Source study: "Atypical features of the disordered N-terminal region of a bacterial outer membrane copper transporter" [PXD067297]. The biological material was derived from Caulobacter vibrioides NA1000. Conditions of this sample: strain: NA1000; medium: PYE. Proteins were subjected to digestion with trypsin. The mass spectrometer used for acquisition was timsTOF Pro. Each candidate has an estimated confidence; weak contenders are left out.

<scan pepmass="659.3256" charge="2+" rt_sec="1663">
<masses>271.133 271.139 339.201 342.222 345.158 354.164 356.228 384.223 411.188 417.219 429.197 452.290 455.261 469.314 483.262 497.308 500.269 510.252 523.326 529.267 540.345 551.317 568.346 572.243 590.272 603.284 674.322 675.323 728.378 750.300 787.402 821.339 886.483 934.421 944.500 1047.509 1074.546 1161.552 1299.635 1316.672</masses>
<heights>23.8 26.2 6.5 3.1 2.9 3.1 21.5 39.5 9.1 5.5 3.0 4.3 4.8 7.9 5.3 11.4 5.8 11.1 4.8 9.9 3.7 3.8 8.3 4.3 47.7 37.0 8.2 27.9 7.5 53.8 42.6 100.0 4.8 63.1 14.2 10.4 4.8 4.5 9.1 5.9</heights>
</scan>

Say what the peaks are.
821.339 → y7
934.421 → y8
750.300 → y6
590.272 → y5
384.223 → b4
271.139 → b3
356.228 → a4
497.308 → b5
1047.509 → y9
568.346 → b6
469.314 → a5
728.378 → b7
1161.552 → y10
551.317 → b6-17
345.158 → int. IAC[Carbamidomethyl]

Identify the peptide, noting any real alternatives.
GVNIIAC[Carbamidomethyl]PSC[Carbamidomethyl]AR (very strong, 99%)
Probable co-eluting peptide: ELEGVLAGEGQGR (2+, m/z 657.84): y4 417.219, b4 429.197, y6 603.284, y7 674.322, y8 787.402